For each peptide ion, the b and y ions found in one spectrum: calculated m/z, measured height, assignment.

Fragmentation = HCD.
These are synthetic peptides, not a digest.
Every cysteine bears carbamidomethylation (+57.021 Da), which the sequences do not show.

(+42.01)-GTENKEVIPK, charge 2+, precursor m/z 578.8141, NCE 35
- 147.113;160 = y1
- 201.087;40 = b2
- 244.166;999 = y2
- 330.130;50 = b3
- 357.250;40 = y3
- 414.253;20 = y7 2+
- 444.173;40 = b4
- 456.318;20 = y4
- 572.267;40 = b5
- 585.361;30 = y5
- 701.310;230 = b6
- 713.456;10 = y6
- 800.378;220 = b7
- 827.499;30 = y7
- 913.463;70 = b8
- 956.541;10 = y8

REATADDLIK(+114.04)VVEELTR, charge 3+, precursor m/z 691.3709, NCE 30
- 175.119;80 = y1
- 276.167;100 = y2
- 357.188;20 = b3
- 380.167;70 = b7 2+
- 389.251;100 = y3
- 436.709;70 = b8 2+
- 458.236;30 = b4
- 493.251;50 = b9 2+
- 518.293;170 = y4
- 529.273;40 = b5
- 544.309;460 = y8 2+
- 600.851;220 = y9 2+
- 614.320;190 = b10 2+
- 644.300;110 = b6
- 647.336;460 = y5
- 657.393;60 = y10 2+
- 663.854;70 = b11 2+
- 713.388;50 = b12 2+
- 714.906;30 = y11 2+
- 746.404;979 = y6
- 759.327;549 = b7
- 845.473;999 = y7
- 872.411;759 = b8
- 958.502;50 = y16 2+
- 985.495;989 = b9
- 1087.611;470 = y8
- 1200.695;80 = y9

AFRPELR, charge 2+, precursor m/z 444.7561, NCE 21
- 175.119;140 = y1
- 219.113;50 = b2
- 288.203;999 = y2
- 335.703;20 = y5 2+
- 375.214;120 = b3
- 472.267;10 = b4
- 514.298;220 = y4
- 601.309;989 = b5
- 714.393;130 = b6

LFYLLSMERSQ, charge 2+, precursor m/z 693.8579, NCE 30
- 147.076;120 = y1
- 234.108;50 = y2
- 261.160;809 = b2
- 390.210;70 = y3
- 424.223;679 = b3
- 519.252;180 = y4
- 537.307;130 = b4
- 650.293;250 = y5
- 737.325;999 = y6
- 850.409;789 = y7
- 963.493;370 = y8
- 1126.556;360 = y9
- 1273.625;30 = y10

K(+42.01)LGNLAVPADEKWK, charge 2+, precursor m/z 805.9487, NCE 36
- 147.113;50 = y1
- 284.197;350 = b2
- 333.192;260 = y2
- 341.218;260 = b3
- 455.261;190 = b4
- 461.287;170 = y3
- 568.345;130 = b5
- 590.330;220 = y4
- 639.382;50 = b6
- 705.357;90 = y5
- 776.394;60 = y6
- 873.446;999 = y7
- 972.515;180 = y8
- 1043.552;180 = y9
- 1156.636;60 = y10
- 1327.700;90 = y12